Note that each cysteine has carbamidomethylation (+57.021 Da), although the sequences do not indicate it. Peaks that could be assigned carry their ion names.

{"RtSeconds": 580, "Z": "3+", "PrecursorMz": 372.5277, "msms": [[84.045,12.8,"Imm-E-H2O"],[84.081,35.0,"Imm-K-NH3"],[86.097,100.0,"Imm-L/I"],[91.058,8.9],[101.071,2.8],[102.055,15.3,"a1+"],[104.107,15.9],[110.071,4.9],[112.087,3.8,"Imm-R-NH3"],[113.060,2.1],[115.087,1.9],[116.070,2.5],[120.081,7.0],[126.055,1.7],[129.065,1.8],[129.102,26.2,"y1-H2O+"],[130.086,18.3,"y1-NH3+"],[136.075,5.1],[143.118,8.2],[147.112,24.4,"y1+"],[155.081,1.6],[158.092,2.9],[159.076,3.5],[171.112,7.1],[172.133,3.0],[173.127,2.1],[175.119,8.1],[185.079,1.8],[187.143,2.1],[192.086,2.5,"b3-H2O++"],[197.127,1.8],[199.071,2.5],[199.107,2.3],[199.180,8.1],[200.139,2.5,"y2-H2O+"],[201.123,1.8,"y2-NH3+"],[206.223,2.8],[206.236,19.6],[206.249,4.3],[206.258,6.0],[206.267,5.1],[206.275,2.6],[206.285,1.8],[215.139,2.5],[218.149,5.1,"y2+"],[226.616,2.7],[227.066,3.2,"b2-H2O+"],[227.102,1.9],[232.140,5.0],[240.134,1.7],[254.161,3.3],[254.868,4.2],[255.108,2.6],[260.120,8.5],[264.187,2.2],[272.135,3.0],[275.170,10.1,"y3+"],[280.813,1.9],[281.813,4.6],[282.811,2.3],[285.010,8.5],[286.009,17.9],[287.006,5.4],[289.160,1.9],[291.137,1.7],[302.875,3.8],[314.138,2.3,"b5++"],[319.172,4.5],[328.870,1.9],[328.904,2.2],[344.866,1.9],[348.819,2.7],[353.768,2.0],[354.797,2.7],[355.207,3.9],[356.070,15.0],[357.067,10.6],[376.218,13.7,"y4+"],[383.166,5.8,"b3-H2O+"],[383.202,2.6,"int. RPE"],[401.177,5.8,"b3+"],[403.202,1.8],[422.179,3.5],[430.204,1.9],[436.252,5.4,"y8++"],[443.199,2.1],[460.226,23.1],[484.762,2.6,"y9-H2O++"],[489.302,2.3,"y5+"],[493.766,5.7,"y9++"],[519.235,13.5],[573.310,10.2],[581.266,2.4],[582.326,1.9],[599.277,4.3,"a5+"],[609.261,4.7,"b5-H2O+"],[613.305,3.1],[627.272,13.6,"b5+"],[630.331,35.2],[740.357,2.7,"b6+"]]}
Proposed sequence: (+42.01)-SDRPELTGAK (confidence 85%)
Modifications: acetylation on the N-terminus
Elemental formula: C46H78N14O18
Theoretical neutral mass: 1114.5619 Da
Precursor error: -0.5 ppm
Share of listed intensity explained: 46%
Bond coverage: 8 of 9
Protein: Electron transfer flavoprotein subunit alpha, mitochondrial (Etfa, Q99LC5)
Protein's organism: Mus musculus

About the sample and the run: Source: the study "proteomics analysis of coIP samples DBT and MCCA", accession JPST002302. Species sampled: Mus musculus. Proteolysis was carried out with trypsin. The measurements used Q Exactive as the mass spectrometer and HCD for fragmentation.